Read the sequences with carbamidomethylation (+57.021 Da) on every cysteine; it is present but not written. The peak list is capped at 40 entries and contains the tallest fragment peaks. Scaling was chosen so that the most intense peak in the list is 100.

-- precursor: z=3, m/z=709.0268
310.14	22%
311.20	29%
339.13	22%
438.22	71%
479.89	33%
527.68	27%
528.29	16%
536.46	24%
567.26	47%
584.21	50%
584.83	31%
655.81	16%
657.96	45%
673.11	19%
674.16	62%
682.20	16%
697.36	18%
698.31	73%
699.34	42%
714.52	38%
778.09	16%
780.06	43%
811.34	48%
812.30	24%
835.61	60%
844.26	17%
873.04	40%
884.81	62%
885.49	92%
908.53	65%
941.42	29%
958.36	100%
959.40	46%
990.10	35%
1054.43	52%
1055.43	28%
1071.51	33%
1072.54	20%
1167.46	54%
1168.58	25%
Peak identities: y2 310.14; y4 438.22; y5 567.26; y6 698.31; y7 811.34; y8 958.36; y8^2 479.89; y9 1071.51; y9^2 536.46; y15^2 778.09; y16^2 835.61; y17^2 884.81; b11 941.42; b12 1054.43; b12^2 527.68; b13^2 584.21; b14^2 657.96; b15^2 714.52; b16^2 780.06; b17^2 844.26; b18^2 873.04; b19^2 908.53; b20^2 990.10; b4-H2O 339.13; y7 isotope 812.30; y8 isotope 959.40; b12 isotope 1055.43; y9 isotope 1072.54
Likeliest peptide: EAGVVDAGGQGLIFIMEGAYK - almost certain, 99%
PTMs: none; Calculated monoisotopic mass: 2124.0561 Da; Share of listed intensity explained: 74%; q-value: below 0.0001; Residues the ladder does not order: E1-V4, A7-G11

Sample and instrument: Sampled organism(s): Eubacterium limosum. Recorded for this sample: strain: ATCC 8486; genome: CP019962.1; material: cells; treatment: gamma-butyrobetaine as growth substrate; dose: 50 mM; medium: defined anaerobic low salt medium. The digesting enzyme was trypsin. The mass spectrometer was Orbitrap Fusion. Fragment tolerance: 0.5 m/z.